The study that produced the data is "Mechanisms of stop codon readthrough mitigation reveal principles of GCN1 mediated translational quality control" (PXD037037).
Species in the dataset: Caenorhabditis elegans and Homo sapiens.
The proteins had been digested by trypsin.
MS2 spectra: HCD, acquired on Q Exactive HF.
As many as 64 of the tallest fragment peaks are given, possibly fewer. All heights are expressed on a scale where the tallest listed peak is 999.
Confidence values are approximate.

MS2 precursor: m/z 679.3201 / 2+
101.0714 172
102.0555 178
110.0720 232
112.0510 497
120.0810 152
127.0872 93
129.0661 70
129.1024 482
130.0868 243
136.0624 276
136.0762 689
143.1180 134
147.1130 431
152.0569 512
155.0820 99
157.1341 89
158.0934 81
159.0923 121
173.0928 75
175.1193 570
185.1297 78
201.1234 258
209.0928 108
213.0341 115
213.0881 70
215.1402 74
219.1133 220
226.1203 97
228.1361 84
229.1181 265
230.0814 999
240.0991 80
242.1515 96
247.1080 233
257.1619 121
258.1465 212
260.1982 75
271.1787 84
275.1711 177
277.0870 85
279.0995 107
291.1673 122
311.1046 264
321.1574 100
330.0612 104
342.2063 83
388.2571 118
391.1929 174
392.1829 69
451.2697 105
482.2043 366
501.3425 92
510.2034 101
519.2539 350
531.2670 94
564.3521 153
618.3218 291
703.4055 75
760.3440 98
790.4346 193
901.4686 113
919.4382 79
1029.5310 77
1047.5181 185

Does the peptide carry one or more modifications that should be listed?
Yes. Modification entry: oxidation on M2.

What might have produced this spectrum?
YM(ox)EQSSDLLQK, 0.99

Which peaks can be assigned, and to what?
immonium Q at 101.0714; immonium E at 102.0555; y1-H2O at 129.1024; y1-NH3 at 130.0868; immonium Y at 136.0762; y1 at 147.1130; b2-CH4SO at 247.1080; y2-H2O at 257.1619; y2-NH3 at 258.1465; y2 at 275.1711; b2 at 311.1046; y3 at 388.2571; y4 at 501.3425; y6 at 703.4055; y7 at 790.4346; y8-NH3 at 901.4686; y9-H2O at 1029.5310; y9 at 1047.5181

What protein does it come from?
DUF148 domain-containing protein (CELE_T04G9.7, Q9TXQ6, Caenorhabditis elegans), residues 100 to 110.